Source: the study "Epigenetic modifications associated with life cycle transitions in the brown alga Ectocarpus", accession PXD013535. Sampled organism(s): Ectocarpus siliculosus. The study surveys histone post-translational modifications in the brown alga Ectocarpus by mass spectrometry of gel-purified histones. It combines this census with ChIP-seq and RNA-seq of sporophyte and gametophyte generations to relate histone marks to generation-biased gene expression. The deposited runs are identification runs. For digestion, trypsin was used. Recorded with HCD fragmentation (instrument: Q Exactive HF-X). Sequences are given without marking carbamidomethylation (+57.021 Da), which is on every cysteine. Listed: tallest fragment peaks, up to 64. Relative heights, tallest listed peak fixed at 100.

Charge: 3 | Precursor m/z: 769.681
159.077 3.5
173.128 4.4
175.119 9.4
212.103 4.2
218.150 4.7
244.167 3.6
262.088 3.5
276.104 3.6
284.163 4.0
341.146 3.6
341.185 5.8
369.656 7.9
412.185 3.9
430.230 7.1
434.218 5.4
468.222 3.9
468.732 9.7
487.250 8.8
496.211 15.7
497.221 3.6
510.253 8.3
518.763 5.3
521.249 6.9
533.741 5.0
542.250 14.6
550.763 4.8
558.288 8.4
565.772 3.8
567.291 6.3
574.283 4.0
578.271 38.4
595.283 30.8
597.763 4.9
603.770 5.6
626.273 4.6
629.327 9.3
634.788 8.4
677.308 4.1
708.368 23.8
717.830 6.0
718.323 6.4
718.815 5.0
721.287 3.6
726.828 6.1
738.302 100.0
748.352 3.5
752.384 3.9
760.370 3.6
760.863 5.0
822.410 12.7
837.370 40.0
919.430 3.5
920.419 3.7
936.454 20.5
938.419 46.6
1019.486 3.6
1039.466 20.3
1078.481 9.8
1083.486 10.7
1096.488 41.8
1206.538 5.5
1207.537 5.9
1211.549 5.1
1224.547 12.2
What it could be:
1. ASAEHVINNM(ox)QGTTVCGSCVR, 99%
Modifications: oxidation on M10
Elemental formula: C90H151N31O34S3
Matched intensity: 81%
Bonds covered: 16 of 20
Protein: RRM domain-containing protein (Esi_0144_0071, D7FKJ7)
Organism: Ectocarpus siliculosus
Annotated peaks: 175.119 y1; 434.218 y3; 521.249 y4; 578.271 y5; 738.302 y6; 369.656 y6(2+); 837.370 y7; 938.419 y8; 1039.466 y9; 1096.488 y10; 1224.547 y11; 159.077 b2; 496.211 b5; 595.283 b6; 708.368 b7; 822.410 b8; 936.454 b9; 468.732 b9(2+); 1083.486 b10; 542.250 b10(2+); 1211.549 b11; 634.788 b12(2+); 1078.481 y10-18; 1206.538 y11-18; 603.770 y11-18(2+); 212.103 b3-18; 341.146 b4-18; 919.430 b9-17; 1019.486 b10-64; 597.763 b11-17(2+); 626.273 b12-17(2+); 726.828 b14-18(2+); 468.222 a5; 567.291 a6; 748.352 p-64(3+); 262.088 internal NM(ox); 276.104 internal M(ox)Q; 1207.537 y11-18 M+1